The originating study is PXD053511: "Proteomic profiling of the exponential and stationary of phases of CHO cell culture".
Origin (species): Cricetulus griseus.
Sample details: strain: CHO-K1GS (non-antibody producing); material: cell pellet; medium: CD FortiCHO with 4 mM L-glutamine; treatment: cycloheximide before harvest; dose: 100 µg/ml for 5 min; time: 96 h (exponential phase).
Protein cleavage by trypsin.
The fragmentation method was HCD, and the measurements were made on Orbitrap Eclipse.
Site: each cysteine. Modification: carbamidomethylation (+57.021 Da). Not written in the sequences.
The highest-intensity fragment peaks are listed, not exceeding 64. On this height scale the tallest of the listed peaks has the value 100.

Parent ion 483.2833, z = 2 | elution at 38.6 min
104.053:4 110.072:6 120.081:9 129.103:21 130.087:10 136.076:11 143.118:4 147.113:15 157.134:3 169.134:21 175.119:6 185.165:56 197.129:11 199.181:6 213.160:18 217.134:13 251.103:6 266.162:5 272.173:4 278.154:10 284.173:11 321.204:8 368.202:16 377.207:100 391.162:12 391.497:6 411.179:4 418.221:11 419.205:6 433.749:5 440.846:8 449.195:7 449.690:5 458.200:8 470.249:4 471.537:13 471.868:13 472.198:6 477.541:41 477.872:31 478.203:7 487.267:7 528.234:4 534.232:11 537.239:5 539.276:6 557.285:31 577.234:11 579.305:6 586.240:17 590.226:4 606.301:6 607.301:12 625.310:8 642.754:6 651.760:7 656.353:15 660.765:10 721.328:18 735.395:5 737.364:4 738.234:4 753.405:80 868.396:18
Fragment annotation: y1 +K at 147.11 | y2 +H at 284.17 | y3 +W at 470.25 | y4 +S at 557.29 | y5 +V at 656.35 | y6 +P at 753.41 | y6^2+ at 377.21 | y7^2+ +L at 433.75 | b2 +VL at 213.16 | y1-18 at 129.10 | y1-17 at 130.09 | y2-18 at 266.16 | y4-18 at 539.28 | y6-18 at 735.40 | y6-18^2+ at 368.20 | a2 at 185.17 | internal PV-28 at 169.13 | internal PV at 197.13 | internal SWH at 411.18 | internal PVSWH at 607.30 | immonium H at 110.07
Putative IDs:
1. VLPVSWHK, 99%
Mass error: +2.7 ppm
Matched intensity: 53%
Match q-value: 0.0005
Observed mass: 964.552 Da
Stretches of unproven order: none